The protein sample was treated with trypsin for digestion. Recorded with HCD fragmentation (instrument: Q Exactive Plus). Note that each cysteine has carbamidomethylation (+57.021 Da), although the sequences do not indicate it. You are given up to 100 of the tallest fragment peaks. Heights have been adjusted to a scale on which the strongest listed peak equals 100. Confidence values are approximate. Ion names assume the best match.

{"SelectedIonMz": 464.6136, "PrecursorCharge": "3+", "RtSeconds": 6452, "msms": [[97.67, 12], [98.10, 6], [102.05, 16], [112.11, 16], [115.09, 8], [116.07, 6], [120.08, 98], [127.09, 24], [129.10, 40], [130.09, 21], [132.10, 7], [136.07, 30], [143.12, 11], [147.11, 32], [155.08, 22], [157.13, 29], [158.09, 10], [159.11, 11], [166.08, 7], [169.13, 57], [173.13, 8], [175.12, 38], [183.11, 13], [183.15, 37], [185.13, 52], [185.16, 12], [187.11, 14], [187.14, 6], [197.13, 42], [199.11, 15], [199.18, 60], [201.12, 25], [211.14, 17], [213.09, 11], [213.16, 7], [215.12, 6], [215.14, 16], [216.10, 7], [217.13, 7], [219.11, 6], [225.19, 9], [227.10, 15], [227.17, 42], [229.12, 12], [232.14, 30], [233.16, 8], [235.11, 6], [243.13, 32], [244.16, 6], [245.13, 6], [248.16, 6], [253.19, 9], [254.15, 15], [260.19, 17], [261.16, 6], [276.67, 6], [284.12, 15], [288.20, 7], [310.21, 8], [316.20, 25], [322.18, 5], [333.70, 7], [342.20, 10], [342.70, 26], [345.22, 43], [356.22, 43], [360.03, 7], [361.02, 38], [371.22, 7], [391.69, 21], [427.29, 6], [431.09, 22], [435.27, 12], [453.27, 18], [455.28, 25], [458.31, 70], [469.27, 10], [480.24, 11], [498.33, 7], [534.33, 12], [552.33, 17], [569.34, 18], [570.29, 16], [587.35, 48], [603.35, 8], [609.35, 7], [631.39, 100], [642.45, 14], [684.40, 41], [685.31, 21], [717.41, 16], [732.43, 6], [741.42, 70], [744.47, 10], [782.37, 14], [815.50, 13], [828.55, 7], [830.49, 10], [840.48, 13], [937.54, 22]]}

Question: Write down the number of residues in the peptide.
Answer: 13 residues long.

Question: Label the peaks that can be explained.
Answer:
175.12: y1 +R
232.14: y2 +G
345.22: y3 +I
458.31: y4 +L
587.35: y5 +E
684.40: y6 +P
342.70: y6²⁺
741.42: y7 +G
840.48: y8 +V
937.54: y9 +P
469.27: y9²⁺
227.17: b2 +IL
356.22: b3 +E
455.28: b4 +V
552.33: b5 +P
158.09: y1-NH3
215.12: y2-NH3
569.34: y5-H2O
333.70: y6-H2O²⁺
534.33: b5-H2O
199.18: a2
427.29: a4
254.15: int PVG
284.12: int GPE
342.20: int LEV
453.27: int PELI
480.24: int PVGPE
102.05: imm E

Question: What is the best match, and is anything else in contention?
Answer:
1. ILEVPVGPELIGR	99%

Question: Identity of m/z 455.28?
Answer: The ion b4 accounts for m/z 455.28: the first 4 residues (ILEV), charge 1+.

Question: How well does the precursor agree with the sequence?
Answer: That is an error of +0.4 ppm, since the calculated m/z is 464.6134.

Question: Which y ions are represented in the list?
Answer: y1, y2, y3, y4, y5, y6, y7, y8 and y9.